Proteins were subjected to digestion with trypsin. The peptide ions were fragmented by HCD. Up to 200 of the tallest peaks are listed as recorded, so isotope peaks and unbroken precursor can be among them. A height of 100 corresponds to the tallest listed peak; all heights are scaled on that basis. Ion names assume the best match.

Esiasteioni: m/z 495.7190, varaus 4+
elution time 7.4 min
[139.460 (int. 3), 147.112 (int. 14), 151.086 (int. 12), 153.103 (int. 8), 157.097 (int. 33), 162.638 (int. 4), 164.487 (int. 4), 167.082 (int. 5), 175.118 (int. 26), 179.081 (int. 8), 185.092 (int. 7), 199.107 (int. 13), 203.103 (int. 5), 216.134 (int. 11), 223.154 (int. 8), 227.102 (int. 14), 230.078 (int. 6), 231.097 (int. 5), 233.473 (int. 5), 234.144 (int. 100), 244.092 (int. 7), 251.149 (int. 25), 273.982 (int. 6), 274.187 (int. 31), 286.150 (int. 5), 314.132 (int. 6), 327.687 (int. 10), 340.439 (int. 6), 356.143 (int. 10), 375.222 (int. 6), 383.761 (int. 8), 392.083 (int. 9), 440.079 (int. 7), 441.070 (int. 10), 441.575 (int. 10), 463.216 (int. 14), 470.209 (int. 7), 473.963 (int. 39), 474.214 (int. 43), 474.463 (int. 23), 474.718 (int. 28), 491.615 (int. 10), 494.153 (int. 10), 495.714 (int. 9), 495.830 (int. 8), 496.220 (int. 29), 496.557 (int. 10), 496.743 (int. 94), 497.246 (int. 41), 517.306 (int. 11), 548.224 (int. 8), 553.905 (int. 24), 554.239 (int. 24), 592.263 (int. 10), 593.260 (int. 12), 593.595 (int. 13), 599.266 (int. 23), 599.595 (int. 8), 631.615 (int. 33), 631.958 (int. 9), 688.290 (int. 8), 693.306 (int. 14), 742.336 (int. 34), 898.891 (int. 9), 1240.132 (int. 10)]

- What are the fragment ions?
  147.112 y1
157.097 a2
167.082 b2-H2O
185.092 b2
216.134 y2-H2O
234.144 y2
314.132 b3
356.143 internal PEE
463.216 y4
473.963 y16^4
474.214 y16^4 iso1
474.463 y16^4 iso2
474.718 y16^4 iso3
592.263 y5
599.266 y15^3
599.595 y15^3 iso1
631.615 y16^3
693.306 y6

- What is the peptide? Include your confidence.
  SPEETEKDKNETENDSK (prob. 90%)